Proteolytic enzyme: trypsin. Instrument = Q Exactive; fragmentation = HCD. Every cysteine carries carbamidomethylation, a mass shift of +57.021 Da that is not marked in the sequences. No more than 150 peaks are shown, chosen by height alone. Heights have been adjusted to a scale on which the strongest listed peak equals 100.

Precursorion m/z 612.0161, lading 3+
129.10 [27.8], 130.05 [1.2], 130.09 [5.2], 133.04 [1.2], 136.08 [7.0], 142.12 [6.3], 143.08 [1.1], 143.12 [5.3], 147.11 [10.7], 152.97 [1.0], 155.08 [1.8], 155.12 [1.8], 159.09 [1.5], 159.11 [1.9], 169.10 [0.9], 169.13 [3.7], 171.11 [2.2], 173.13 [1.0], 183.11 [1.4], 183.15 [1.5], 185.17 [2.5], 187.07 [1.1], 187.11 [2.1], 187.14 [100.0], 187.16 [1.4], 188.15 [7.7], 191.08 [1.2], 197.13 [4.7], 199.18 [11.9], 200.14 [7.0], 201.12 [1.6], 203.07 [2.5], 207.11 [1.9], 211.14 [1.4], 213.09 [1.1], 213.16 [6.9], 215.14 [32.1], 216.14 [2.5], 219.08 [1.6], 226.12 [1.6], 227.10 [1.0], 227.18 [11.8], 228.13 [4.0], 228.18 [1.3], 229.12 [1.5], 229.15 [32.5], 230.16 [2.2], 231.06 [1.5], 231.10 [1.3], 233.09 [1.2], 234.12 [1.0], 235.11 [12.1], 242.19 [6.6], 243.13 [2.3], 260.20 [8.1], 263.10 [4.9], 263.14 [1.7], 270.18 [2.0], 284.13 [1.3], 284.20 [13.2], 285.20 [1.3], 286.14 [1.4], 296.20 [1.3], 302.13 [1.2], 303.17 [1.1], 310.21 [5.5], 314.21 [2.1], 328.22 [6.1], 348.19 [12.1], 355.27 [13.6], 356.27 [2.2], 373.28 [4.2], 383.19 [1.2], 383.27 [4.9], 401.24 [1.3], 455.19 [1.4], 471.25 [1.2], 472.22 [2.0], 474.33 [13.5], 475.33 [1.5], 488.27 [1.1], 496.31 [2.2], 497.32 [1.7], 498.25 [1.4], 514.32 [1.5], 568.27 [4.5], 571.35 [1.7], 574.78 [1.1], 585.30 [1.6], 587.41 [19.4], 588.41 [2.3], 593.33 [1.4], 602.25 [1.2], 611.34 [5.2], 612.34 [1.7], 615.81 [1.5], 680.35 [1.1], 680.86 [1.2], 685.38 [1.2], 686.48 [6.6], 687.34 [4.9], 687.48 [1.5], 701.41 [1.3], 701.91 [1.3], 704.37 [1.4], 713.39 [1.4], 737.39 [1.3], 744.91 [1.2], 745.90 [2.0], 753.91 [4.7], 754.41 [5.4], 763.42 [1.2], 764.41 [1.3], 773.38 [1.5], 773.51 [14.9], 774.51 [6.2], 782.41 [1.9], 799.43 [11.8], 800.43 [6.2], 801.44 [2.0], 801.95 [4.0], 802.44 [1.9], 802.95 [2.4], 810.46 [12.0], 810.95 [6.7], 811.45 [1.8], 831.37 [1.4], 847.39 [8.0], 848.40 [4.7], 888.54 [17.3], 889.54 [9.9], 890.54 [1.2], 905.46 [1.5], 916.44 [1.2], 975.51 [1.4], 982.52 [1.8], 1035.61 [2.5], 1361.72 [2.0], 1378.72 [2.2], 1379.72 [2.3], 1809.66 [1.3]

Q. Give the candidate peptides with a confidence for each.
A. TIIKDNNFDSVITLIK
P(correct): 99%
Could also be: none found

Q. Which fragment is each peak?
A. 129.10: y1-18; 130.09: y1-17; 147.11: y1; 159.11: int. SV-28; 169.10: int. SV-18; 185.17: int. VI-28; 187.11: int. SV; 187.14: y3(2+); 197.13: b2-18; 199.18: int. II-28; 203.07: int. DS; 213.16: int. VI; 215.14: b2; 216.14: b2 iso1; 227.18: int. II; 228.18: int. II iso1; 229.15: y4-17(2+); 235.11: int. FD-28; 242.19: y2-18; 260.20: y2; 263.10: int. FD; 284.13: int. DSV-18; 296.20: int. VIT-18; 302.13: int. DSV; 310.21: b3-18; 314.21: int. VIT; 328.22: b3; 355.27: y3-18; 356.27: y3-18 iso1; 373.28: y3; 401.24: int. SVIT; 471.25: int. IKDN; 472.22: int. KDNN; 474.33: y4; 475.33: y4 iso1; 571.35: b5; 574.78: b10(2+); 587.41: y5; 588.41: y5 iso1; 680.86: b12(2+); 685.38: b6; 686.48: y6; 687.48: y6 iso1; 744.91: y13-18(2+); 753.91: y13(2+); 754.41: y13(2+) iso1; 773.51: y7; 774.51: y7 iso1; 782.41: b7-17; 799.43: b7; 800.43: b7 iso1; 810.46: y14(2+); 810.95: y14(2+) iso1; 811.45: y14(2+) iso2; 888.54: y8; 889.54: y8 iso1; 890.54: y8 iso2; 1035.61: y9; 1378.72: y12; 1379.72: y12 iso1